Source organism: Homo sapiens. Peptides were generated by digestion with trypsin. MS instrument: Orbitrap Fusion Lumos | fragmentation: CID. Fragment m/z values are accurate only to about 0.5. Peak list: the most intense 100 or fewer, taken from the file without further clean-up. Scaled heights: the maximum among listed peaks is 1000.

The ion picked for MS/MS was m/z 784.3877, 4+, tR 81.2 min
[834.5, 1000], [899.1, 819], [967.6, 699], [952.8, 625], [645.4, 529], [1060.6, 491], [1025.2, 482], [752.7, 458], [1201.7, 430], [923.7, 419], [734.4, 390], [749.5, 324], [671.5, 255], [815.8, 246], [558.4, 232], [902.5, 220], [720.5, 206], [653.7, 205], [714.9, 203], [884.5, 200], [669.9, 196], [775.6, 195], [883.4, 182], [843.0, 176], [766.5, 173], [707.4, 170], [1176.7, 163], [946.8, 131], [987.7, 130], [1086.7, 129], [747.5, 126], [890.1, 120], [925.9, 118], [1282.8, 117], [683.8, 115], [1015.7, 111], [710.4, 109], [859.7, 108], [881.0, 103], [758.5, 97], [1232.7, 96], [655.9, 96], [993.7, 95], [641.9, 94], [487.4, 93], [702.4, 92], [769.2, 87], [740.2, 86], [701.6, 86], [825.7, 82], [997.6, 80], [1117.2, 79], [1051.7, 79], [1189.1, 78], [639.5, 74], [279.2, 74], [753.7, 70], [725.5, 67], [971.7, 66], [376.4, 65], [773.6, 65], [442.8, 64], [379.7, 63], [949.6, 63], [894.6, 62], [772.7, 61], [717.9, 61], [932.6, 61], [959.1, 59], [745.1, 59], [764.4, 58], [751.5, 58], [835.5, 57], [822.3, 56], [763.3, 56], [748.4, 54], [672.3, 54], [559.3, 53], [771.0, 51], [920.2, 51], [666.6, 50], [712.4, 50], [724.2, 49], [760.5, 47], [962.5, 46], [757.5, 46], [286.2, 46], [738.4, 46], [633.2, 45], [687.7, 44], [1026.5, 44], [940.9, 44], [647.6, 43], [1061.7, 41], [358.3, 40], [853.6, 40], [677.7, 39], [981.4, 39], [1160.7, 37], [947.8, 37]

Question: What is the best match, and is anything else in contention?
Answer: (+229.16)-QEALSGSLADHEYTARPNAFGMAQANR 0.99

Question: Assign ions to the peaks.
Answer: 834.5 y15++, 899.1 y16++, 967.6 y17++, 645.4 y17+++, 1060.6 y19++, 1025.2 y18++, 752.7 y14++, 1201.7 b10, 734.4 b12++, 671.5 b4, 558.4 b3, 884.5 b7-H2O, 669.9 b11++, 1176.7 y11, 987.7 b26+++ or a8, 1086.7 b9, 747.5 y7, 890.1 y16-H2O++, 683.8 y18+++, 1015.7 b8, 859.7 b22+++ or y24+++, 758.5 b5, 1232.7 y23++, 487.4 b2, 702.4 y13++, 997.6 b8-H2O, 1117.2 y20++, 1189.1 y22++, 894.6 y8, 748.4 y7 M+1, 358.3 b1, 1160.7 y21++

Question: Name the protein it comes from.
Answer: Histone lysine demethylase PHF8 (PHF8, Q9UPP1), residues 978 to 1004.